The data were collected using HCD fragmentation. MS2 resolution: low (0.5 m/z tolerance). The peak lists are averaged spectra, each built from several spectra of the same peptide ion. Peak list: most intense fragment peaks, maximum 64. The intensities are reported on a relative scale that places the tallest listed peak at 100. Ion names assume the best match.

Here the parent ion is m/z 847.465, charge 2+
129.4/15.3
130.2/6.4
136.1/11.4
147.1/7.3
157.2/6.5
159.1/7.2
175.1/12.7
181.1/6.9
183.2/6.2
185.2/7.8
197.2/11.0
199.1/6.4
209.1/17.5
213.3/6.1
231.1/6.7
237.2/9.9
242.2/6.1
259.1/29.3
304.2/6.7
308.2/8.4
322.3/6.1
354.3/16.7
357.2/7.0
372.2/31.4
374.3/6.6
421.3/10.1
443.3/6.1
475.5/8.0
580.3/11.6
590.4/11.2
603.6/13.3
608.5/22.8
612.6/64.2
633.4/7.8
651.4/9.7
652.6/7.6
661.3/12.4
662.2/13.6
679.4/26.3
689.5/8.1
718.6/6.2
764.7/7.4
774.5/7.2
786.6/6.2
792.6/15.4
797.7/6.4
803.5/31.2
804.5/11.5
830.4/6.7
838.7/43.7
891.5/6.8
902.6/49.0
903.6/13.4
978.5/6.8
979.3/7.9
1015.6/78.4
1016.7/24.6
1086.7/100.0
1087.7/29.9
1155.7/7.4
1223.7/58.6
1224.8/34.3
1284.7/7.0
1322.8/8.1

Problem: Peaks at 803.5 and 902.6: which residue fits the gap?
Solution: The separation is 99.1, consistent with valine (V) at residue mass 99.1.

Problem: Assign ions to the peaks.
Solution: y1+ 175.1, y4+ 374.3, y5+ 475.5, y7+ 689.5, y8+ 803.5, y9+ 902.6, y10+ 1015.6, y11+ 1086.7, y12+ 1223.7, y12++ 612.6, y13+ 1322.8, y13++ 662.2, y14++ 718.6, b2+ 259.1, b3+ 372.2, b5+ 608.5, b6+ 679.4, b7+ 792.6, b8+ 891.5, y1-H2O+ 157.2, y4-NH3+ 357.2, y8-NH3+ 786.6, y12-H2O++ 603.6, b3-H2O+ 354.3, b5-H2O+ 590.4, b6-H2O+ 661.3, b7-H2O+ 774.5, a2+ 231.1, a4+ 443.3, a5+ 580.3, a6+ 651.4, prec-H2O++ 838.7, y8+ M+1 804.5, y9+ M+1 903.6, y10+ M+1 1016.7, y11+ M+1 1087.7, y12+ M+1 1224.8

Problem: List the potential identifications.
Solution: EELVHALVNTLTGAAR, 0.99

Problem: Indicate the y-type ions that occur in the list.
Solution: y1, y4, y5, y7, y8, y9, y10, y11, y12, y13 and y14.

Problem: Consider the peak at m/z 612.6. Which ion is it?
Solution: The ion observed at m/z 612.6 is y12++. It represents the last 12 residues (HALVNTLTGAAR), charge 2+.